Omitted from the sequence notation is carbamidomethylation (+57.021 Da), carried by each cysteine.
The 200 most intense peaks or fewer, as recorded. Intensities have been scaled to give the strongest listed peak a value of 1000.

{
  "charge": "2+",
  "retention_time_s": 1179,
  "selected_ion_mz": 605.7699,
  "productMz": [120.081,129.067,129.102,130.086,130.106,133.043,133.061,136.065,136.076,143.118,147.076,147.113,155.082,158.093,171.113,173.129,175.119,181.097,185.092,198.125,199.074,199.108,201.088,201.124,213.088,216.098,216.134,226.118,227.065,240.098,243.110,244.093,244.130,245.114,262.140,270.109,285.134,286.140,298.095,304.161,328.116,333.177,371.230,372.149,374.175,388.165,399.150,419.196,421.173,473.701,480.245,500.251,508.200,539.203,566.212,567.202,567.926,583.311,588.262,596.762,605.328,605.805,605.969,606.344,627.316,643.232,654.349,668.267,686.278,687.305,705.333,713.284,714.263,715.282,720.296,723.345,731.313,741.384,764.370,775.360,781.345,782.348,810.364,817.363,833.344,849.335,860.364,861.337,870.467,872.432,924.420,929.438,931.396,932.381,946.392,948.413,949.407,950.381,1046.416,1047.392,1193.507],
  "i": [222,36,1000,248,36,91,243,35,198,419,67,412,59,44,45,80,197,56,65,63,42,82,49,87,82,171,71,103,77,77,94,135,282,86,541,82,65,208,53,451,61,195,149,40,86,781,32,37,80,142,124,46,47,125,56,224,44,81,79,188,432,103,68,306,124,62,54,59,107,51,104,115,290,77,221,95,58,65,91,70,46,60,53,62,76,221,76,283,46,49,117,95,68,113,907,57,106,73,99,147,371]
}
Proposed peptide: QGTCHFFAN[Deamidated]K (secure)
PTMs: deamidation on N9; Chemical formula: C53H75N15O16S; Monoisotopic mass: 1209.5237 Da; Matched intensity: 37%; Backbone bonds with an ion: 6 of 9; Protein: Collagen alpha-4(IV) chain (COL4A4, P53420); Residues: 1638-1647; Neutral mass: 1209.525 Da
Ions assigned:
  129.102 y1-H2O
  262.140 y2
  147.113 y1
  714.263 b6-NH3
  861.337 b7-NH3
  244.130 y2-H2O
  130.086 y1-NH3
  567.202 b5-NH3
  120.081 immonium F
  333.177 y3
  596.762 p-H2O²⁺
  1047.392 b9-NH3
  480.245 y4
  627.316 y5
  713.284 b6-H2O
  932.381 b8-NH3
  949.407 b8
  1046.416 b9-H2O
  764.370 y6
  133.043 immonium C(cam)
  245.114 y2-NH3
  374.175 y6-NH3²⁺
  270.109 b3-NH3
  860.364 b7-H2O
  931.396 b8-H2O
  566.212 b5-H2O
  158.093 a2
  130.106 y1-H2O iso1

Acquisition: The biological material was derived from Homo sapiens. Recorded for this sample: material: laser-microdissected glomeruli (FFPE kidney biopsy). Protein cleavage by trypsin.